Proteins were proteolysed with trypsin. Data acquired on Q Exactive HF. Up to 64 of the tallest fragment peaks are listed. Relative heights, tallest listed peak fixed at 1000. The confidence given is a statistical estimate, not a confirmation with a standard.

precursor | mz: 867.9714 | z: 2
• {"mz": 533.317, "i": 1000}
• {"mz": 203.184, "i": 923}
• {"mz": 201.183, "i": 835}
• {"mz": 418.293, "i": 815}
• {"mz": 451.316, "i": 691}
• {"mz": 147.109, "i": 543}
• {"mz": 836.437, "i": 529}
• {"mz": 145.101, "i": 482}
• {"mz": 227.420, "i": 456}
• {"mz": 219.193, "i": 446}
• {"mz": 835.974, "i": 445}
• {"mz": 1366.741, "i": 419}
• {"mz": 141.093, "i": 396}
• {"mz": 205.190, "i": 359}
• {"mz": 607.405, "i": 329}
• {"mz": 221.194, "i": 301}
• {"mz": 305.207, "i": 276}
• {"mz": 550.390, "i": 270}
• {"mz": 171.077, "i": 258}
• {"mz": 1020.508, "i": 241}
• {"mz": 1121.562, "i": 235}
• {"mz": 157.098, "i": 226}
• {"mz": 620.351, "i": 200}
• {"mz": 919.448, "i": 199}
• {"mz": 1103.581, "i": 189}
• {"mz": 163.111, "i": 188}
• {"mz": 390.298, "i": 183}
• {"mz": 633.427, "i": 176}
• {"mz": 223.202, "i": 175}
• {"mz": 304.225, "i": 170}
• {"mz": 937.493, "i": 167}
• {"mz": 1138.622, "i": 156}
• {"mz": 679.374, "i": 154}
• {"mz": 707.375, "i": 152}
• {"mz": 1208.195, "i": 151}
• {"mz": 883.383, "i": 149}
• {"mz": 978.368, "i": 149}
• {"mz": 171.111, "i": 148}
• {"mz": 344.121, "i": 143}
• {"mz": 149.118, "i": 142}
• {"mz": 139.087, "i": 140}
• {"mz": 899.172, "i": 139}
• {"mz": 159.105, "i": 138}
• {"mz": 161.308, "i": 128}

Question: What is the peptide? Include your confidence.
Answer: (itraq8)-LDSSETTM(ox)VK(itraq8)
Est. probability: 99%
Alternative assignments: none

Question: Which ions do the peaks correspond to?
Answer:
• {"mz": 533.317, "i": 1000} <b2>
• {"mz": 203.184, "i": 923} <none>
• {"mz": 201.183, "i": 835} <none>
• {"mz": 418.293, "i": 815} <b1>
• {"mz": 451.316, "i": 691} <y1>
• {"mz": 147.109, "i": 543} <none>
• {"mz": 836.437, "i": 529} <b5>
• {"mz": 145.101, "i": 482} <none>
• {"mz": 227.420, "i": 456} <none>
• {"mz": 219.193, "i": 446} <none>
• {"mz": 835.974, "i": 445} <parent-CH4SO(2+)>
• {"mz": 1366.741, "i": 419} <none>
• {"mz": 141.093, "i": 396} <none>
• {"mz": 205.190, "i": 359} <none>
• {"mz": 607.405, "i": 329} <none>
• {"mz": 221.194, "i": 301} <none>
• {"mz": 305.207, "i": 276} <none>
• {"mz": 550.390, "i": 270} <y2>
• {"mz": 171.077, "i": 258} <none>
• {"mz": 1020.508, "i": 241} <b7-H2O>
• {"mz": 1121.562, "i": 235} <b8-CH4SO>
• {"mz": 157.098, "i": 226} <none>
• {"mz": 620.351, "i": 200} <b3>
• {"mz": 919.448, "i": 199} <b6-H2O>
• {"mz": 1103.581, "i": 189} <none>
• {"mz": 163.111, "i": 188} <none>
• {"mz": 390.298, "i": 183} <a1>
• {"mz": 633.427, "i": 176} <none>
• {"mz": 223.202, "i": 175} <none>
• {"mz": 304.225, "i": 170} <none>
• {"mz": 937.493, "i": 167} <b6>
• {"mz": 1138.622, "i": 156} <y8-CH4SO>
• {"mz": 679.374, "i": 154} <none>
• {"mz": 707.375, "i": 152} <b4>
• {"mz": 1208.195, "i": 151} <none>
• {"mz": 883.383, "i": 149} <none>
• {"mz": 978.368, "i": 149} <none>
• {"mz": 171.111, "i": 148} <none>
• {"mz": 344.121, "i": 143} <none>
• {"mz": 149.118, "i": 142} <none>
• {"mz": 139.087, "i": 140} <none>
• {"mz": 899.172, "i": 139} <none>
• {"mz": 159.105, "i": 138} <none>
• {"mz": 161.308, "i": 128} <none>

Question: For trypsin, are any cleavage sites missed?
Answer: Missed sites: 0.

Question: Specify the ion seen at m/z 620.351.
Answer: It is b3 at m/z 620.351: the first 3 residues (LDS), charge 1+.